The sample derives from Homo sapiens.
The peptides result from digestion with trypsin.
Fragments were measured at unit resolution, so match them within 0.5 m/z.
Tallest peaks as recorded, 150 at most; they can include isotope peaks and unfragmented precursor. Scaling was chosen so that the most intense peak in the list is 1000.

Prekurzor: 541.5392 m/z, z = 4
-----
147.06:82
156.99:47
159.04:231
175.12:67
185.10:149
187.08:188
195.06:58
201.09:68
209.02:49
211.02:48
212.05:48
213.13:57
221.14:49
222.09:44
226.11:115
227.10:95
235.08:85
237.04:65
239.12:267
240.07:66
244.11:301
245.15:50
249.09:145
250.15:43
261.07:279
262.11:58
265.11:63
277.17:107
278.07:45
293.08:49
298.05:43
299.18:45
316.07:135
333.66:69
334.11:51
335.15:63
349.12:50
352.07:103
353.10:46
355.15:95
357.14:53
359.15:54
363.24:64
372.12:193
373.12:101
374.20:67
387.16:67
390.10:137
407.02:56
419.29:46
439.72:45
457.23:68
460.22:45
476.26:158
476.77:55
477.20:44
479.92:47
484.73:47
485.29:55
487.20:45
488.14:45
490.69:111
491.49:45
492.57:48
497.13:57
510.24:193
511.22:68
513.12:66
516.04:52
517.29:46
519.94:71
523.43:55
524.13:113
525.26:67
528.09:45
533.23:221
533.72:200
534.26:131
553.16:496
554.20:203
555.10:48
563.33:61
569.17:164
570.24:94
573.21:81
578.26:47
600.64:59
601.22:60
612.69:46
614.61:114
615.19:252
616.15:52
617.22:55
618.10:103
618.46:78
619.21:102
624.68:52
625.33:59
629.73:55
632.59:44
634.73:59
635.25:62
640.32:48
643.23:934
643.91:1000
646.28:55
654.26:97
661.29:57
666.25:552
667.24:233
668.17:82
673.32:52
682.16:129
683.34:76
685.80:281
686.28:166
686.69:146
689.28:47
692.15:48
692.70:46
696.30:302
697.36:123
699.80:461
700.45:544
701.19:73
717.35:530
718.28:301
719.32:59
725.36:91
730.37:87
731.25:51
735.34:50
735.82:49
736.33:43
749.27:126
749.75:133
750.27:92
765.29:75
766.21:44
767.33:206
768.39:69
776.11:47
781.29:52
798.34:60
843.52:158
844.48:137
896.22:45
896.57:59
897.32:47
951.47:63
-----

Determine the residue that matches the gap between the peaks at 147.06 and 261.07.
The residue mass of asparagine (N) is 114.04, which matches the gap of 114.01.

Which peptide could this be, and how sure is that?
NRFSLVPHNYGLVLYENK - 99%

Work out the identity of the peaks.
b11^2 643.23
y5 666.25
b6 717.35
y4 553.16
b12^2 699.80
b6 isotope 718.28
y2 261.07
b10^2 615.19
y5 isotope 667.24
b9^2 533.23
y4 isotope 554.20
y3-H2O 372.12
b8^2 476.26
y3 390.10
b13^2 749.27
y4^2 277.17
b5 618.10
y1 147.06
b8 951.47